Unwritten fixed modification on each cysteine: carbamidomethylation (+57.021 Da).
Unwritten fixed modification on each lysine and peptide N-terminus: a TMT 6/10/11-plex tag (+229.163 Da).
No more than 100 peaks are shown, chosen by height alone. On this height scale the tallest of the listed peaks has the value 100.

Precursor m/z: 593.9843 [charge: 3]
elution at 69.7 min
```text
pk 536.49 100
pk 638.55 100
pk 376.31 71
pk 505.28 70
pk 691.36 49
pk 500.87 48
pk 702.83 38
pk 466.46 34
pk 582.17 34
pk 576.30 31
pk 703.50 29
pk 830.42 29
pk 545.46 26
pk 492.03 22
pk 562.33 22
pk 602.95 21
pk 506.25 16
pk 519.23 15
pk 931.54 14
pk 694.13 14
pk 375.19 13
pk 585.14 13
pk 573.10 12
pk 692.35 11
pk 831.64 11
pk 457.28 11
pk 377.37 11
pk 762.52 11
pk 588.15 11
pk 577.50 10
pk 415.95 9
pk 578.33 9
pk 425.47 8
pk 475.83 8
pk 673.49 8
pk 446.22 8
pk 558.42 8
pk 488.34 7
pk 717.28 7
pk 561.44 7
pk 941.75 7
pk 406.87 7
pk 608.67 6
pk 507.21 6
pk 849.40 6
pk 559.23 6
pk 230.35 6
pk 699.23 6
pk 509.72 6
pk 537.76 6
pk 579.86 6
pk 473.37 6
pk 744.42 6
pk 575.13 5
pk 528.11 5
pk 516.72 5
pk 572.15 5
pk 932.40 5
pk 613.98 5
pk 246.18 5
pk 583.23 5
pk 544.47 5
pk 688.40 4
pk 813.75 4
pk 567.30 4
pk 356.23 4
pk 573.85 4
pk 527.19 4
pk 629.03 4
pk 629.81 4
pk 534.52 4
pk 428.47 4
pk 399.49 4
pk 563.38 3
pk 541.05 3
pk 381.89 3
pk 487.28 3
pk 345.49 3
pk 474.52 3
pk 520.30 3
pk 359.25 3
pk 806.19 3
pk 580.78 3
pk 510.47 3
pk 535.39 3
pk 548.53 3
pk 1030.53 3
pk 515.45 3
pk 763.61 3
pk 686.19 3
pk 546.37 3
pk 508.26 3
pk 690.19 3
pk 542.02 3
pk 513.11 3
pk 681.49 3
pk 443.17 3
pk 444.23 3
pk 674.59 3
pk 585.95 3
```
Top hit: SSDPTLTSADAEK (confidence 99%)
Mods: only the fixed ones; Chemical formula: C69[13C]8H128N16[15N]2O29; Monoisotopic mass: 1778.9304 Da; Intensity explained: 64%; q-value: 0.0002; From protein: Exocyst complex component Sec6 (PAPYR_9640, A0ABQ8UBJ6); Species: Paratrimastix pyriformis; Observed mass: 1778.931 Da
Assignments:
376.31 y1
377.37 y1 M+1
415.95 b6 2+
425.47 y6 2+
457.28 b7-H2O 2+
466.46 b7 2+
487.28 y2-H2O
500.87 b8-H2O 2+
505.28 y2
506.25 y2 M+1
519.23 b3
520.30 b3 M+1
536.49 b9-H2O 2+
545.46 b9 2+
576.30 y3
577.50 y3 M+1
588.15 precursor-H2O 3+
602.95 b10 2+
638.55 b11 2+
691.36 y4
692.35 y4 M+1
702.83 b12 2+
717.28 b5
744.42 y5-H2O
762.52 y5
763.61 y5 M+1
830.42 b6
849.40 y6
931.54 b7
932.40 b7 M+1

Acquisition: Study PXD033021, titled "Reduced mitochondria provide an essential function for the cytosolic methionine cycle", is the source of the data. Species sampled: Paratrimastix pyriformis. Sample conditions: material: cells; tmt channels: differential centrifugation subcellular fractions (LOPIT). The protein sample was treated with trypsin for digestion. Fragment spectra were generated by CID and measured on Orbitrap Fusion. Fragment m/z values are accurate only to about 0.5.